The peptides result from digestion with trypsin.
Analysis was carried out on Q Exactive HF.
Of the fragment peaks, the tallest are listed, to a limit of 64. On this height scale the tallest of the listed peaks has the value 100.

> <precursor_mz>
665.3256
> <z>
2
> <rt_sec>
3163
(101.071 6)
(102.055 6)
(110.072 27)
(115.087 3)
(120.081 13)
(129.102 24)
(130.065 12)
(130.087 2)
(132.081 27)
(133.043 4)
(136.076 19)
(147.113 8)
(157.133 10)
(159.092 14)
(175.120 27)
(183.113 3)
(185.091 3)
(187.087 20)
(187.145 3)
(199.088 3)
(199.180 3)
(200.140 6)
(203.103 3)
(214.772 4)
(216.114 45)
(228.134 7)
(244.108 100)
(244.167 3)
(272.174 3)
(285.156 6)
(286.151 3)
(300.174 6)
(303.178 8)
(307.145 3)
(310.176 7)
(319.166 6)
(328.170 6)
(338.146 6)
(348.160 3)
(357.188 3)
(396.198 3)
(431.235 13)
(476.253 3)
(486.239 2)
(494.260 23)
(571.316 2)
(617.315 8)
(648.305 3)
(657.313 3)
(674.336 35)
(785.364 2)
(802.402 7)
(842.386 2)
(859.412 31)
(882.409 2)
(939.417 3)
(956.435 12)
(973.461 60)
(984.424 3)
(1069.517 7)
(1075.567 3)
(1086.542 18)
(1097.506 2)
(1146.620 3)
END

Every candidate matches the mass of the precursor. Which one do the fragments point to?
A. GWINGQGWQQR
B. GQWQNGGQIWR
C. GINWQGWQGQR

A. Count the b and y ions that match: 11 for A, 1 for B and 6 for C.

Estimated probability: 99%
Peak labels: 175.120 is y1, 303.178 is y2, 431.235 is y3, 617.315 is y4, 674.336 is y5, 802.402 is y6, 859.412 is y7, 973.461 is y8, 1086.542 is y9, 244.108 is b2, 357.188 is b3, 286.151 is y2-NH3, 657.313 is y5-NH3, 785.364 is y6-NH3, 842.386 is y7-NH3, 956.435 is y8-NH3, 1069.517 is y9-NH3, 216.114 is a2, 200.140 is internal IN-CO, 228.134 is internal IN, 285.156 is internal ING, 101.071 is immonium Q, 159.092 is immonium W